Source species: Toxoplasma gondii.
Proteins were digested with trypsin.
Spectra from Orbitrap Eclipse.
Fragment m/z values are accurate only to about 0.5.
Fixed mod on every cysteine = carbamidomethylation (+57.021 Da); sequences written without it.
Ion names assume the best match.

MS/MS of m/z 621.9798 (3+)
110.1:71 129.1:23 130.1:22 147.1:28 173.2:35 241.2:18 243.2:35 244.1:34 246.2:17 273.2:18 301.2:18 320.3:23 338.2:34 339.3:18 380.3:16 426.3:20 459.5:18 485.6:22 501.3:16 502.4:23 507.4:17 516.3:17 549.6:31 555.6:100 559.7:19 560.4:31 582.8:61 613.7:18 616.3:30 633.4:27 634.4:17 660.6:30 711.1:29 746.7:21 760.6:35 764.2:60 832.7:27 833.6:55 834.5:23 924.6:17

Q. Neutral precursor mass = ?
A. By the relation M = (m/z − 1.00728) × 3, M is 1862.918 Da.

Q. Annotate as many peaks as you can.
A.
147.1 y1
246.2 y2
633.4 y7
833.6 y9
485.6 y10(2+)
764.2 y14(2+)
832.7 y15(2+)
555.6 y15(3+)
338.2 b3
501.3 b4
516.3 b8(2+)
559.7 b9(2+)
760.6 b14(2+)
320.3 b3-H2O
173.2 a2
507.4 b8-H2O(2+) or b14(3+)
110.1 imm. H
834.5 y9 M+1

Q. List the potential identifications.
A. SLHYEYTHSLSSGGVVK
Match probability: 99%

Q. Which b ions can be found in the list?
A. b3, b4, b8, b9 and b14.

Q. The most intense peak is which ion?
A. m/z: 555.6 | Ion: y15(3+) | Description: the last 15 residues (HYEYTHSLSSGGVVK), charge 3+